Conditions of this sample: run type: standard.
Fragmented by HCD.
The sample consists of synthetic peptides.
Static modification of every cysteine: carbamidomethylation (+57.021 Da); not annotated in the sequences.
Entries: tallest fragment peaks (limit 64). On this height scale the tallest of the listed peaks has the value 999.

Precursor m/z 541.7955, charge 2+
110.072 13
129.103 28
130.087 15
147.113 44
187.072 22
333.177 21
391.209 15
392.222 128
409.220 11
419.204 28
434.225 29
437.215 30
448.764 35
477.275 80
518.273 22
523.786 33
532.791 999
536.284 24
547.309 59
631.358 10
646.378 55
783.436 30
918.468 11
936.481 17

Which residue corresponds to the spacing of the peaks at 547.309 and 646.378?
The difference is 99.069, which corresponds to valine (V), residue mass 99.068.

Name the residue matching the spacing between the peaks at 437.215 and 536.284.
The gap comes to 99.069. The residue that fits is valine (V), residue mass 99.068.

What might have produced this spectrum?
EGLHVLTGEK 99%

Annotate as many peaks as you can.
110.072 = immonium H | 129.103 = y1-H2O | 130.087 = y1-NH3 | 147.113 = y1 | 187.072 = b2 | 333.177 = y3 | 392.222 = y7 2+ | 409.220 = a4 | 419.204 = b4-H2O | 434.225 = y4 | 437.215 = b4 | 448.764 = y8 2+ | 477.275 = y9 2+ | 518.273 = b5-H2O | 532.791 = parent-H2O 2+ | 536.284 = b5 | 547.309 = y5 | 631.358 = b6-H2O | 646.378 = y6 | 783.436 = y7 | 918.468 = b9-H2O | 936.481 = b9

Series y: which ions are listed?
y1, y3, y4, y5, y6, y7, y8 and y9.

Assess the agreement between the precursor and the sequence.
The expected m/z is 541.7957, making the error -0.3 ppm.

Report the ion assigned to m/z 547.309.
m/z 547.309, ion y5, the last 5 residues (LTGEK), charge 1+.